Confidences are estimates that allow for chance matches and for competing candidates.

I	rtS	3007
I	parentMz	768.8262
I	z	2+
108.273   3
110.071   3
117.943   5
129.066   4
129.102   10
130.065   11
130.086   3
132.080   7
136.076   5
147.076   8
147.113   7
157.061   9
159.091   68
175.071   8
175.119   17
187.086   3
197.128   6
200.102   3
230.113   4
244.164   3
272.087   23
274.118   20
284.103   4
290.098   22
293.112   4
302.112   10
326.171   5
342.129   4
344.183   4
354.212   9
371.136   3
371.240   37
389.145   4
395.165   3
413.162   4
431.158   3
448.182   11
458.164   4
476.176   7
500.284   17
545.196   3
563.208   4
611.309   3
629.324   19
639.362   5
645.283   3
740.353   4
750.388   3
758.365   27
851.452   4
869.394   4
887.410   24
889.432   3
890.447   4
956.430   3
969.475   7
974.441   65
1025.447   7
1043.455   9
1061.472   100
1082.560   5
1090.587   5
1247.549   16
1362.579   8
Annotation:
175.119	y1 +R
371.240	y3 +PV
500.284	y4 +E
629.324	y5 +E
758.365	y6 +E
887.410	y7 +E
974.441	y8 +S
1061.472	y9 +S
1247.549	y10 +W
1362.579	y11 +D
175.071	b2 +SS
290.098	b3 +D
476.176	b4 +W
563.208	b5 +S
354.212	y3-17
611.309	y5-18
740.353	y6-18
869.394	y7-18
956.430	y8-18
1043.455	y9-18
157.061	b2-18
272.087	b3-18
458.164	b4-18
545.196	b5-18
147.076	a2
448.182	a4
197.128	int PV
274.118	int WS
302.112	int DW
326.171	int EPV
371.136	int SDW-18
389.145	int SDW
159.091	W immonium
Match: SSDWSSEEEEPVR
Estimated confidence: 99%
Other possibilities: none found
Modifications: none
Calculated mass: 1535.6376 Da
Precursor mass error: +0.2 ppm
Matched intensity: 80%
Backbone bonds with an ion: 10 of 12
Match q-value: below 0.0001
Protein: Atlastin-1 (Atl1, Q8BH66)
Position in protein: 18-30
Protein's organism: Mus musculus
Measured neutral mass: 1535.638 Da
Order not fixed by the main ion series: P11-V12

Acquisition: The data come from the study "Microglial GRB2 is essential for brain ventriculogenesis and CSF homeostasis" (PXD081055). Sample organism: Mus musculus. The sample: material: whole brain; genotype: wild type (Grb2 fl/fl control). Digested with trypsin. How were the spectra acquired? On Q Exactive Plus, using HCD.